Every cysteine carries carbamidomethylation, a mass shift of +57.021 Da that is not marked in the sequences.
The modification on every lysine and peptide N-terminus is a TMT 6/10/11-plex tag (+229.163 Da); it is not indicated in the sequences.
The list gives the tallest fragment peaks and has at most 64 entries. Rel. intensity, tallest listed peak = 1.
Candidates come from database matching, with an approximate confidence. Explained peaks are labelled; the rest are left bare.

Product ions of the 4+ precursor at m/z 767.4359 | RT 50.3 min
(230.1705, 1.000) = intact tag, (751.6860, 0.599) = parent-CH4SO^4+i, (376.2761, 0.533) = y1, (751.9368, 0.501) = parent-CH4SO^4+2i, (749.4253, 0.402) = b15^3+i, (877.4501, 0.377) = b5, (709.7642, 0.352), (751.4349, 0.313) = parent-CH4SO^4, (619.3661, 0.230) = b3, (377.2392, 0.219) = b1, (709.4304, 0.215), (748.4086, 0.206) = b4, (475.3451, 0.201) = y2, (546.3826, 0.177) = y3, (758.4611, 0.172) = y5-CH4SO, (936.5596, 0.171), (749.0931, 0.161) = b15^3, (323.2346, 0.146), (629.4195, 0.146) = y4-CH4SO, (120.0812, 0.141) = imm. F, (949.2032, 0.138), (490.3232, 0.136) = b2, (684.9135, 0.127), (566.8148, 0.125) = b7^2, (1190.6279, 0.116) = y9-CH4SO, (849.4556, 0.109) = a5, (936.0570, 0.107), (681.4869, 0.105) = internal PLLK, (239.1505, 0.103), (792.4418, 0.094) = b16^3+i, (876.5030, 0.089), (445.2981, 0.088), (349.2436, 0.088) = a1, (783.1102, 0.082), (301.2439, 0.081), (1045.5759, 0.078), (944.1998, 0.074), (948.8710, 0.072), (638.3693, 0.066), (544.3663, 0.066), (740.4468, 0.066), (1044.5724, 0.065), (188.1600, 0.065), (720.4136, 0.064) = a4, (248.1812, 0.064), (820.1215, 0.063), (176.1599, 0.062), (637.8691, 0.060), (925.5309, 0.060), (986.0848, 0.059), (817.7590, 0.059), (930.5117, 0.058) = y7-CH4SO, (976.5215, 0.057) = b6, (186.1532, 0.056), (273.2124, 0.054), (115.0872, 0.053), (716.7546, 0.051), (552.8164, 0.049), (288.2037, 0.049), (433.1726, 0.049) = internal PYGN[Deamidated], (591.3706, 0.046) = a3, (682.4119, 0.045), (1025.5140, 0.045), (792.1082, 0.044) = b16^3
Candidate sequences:
1. FLEEEVRPLLKPYGN[Deamidated]EM[Oxidation]AVK: 85%
2. something unlisted: 15%
Modifications: deamidation on N15 and oxidation on M17
Elemental formula: C132[13C]12H231N28[15N]3O39S
Theoretical neutral mass: 3065.7080 Da
Precursor mass error: +2.1 ppm
Bond coverage: 12 of 19
Species: Mus musculus
Observed mass: 3065.714 Da

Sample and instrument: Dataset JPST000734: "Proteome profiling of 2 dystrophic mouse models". The biological source of the sample is Mus musculus. Sample details: strain: C57BL/6 background; material: tibialis anterior muscle; health: mixed: healthy and Duchenne muscular dystrophy models; time: 80 weeks of age; multiplexed genotypes: wild type, mdx, mdx52 (3 mice each); fraction: IEF fraction 54. Digestion was done with trypsin. Acquired on Q Exactive with HCD.